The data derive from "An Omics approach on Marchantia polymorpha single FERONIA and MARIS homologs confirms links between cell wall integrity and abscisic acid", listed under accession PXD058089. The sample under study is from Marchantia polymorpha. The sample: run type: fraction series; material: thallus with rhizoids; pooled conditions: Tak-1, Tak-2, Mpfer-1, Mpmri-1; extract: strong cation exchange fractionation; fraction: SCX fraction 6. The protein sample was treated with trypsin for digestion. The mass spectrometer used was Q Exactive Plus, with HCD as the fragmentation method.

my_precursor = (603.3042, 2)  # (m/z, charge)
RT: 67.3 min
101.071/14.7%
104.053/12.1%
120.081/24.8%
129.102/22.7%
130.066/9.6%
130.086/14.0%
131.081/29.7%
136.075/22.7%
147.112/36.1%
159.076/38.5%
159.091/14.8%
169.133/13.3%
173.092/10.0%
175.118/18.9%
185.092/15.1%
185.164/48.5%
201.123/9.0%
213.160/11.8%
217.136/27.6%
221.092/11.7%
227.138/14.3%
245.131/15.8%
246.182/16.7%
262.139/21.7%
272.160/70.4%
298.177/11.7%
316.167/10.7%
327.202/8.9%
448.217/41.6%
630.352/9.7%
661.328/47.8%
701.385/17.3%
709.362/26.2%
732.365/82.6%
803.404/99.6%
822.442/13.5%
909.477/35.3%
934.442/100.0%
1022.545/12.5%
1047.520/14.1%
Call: SAIMAAGGVWDK 99%
Modified residues: none
Calculated monoisotopic mass: 1204.5910 Da
Share of listed intensity explained: 65%
Cleavages seen: 8 of 11
Observed mass: 1204.594 Da
Order not shown by the fragments: S1-A2, G7-V9
Marked peaks: 147.112 [y1], 262.139 [y2], 448.217 [y3], 661.328 [y6], 732.365 [y7], 803.404 [y8], 934.442 [y9], 1047.520 [y10], 159.076 [b2], 272.160 [b3], 129.102 [y1-18], 130.086 [y1-17], 131.081 [a2], 217.136 [internal IM-28], 245.131 [internal IM], 316.167 [internal AIM], 104.053 [imm M], 159.091 [imm W]